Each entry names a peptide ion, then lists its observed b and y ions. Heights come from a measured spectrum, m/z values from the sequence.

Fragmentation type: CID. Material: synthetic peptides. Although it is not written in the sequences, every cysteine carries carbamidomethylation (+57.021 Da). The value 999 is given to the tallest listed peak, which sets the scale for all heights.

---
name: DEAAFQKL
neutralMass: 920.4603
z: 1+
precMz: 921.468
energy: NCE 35
mz: [260.197,316.114,387.151,388.255,534.219,535.324,606.361,662.278,677.398,790.373,806.441]
intensity: [41,589,841,245,664,451,396,703,861,314,999]
assignment: ["y2","b3","b4","y3","b5","y4","y5","b6","y6","b7","y7"]

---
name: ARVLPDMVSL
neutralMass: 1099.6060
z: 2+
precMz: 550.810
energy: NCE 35
mz: [219.134,228.146,269.179,318.202,327.214,392.213,440.298,441.747,449.243,485.263,515.292,537.351,564.270,652.378,661.323,774.407,783.418,873.475,882.487,969.519]
intensity: [348,10,2,47,22,47,232,469,25,999,16,49,3,23,185,12,155,12,803,117]
assignment: ["y2","b2","b5(2+)","y3","b3","b7(2+)","b4","b8(2+)","y4","b9(2+)","y9(2+)","b5","y5","b6","y6","y7","b7","y8","b8","b9"]

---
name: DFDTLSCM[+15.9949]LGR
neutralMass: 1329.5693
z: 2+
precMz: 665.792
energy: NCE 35
mz: [232.140,263.103,326.649,345.224,370.165,378.130,426.707,477.231,479.177,492.260,534.744,592.261,652.291,679.293,739.323,839.324,852.407,953.454,986.359,1068.481,1099.443,1156.465,1215.550]
intensity: [90,49,2,53,3,69,9,26,143,81,106,315,228,77,999,27,251,158,38,123,143,51,1]
assignment: ["y2","b2","y5(2+)","y3","y6(2+)","b3","y7(2+)","y8(2+)","b4","y4","y9(2+)","b5","y5","b6","y6","b7","y7","y8","b8","y9","b9","b10","y10"]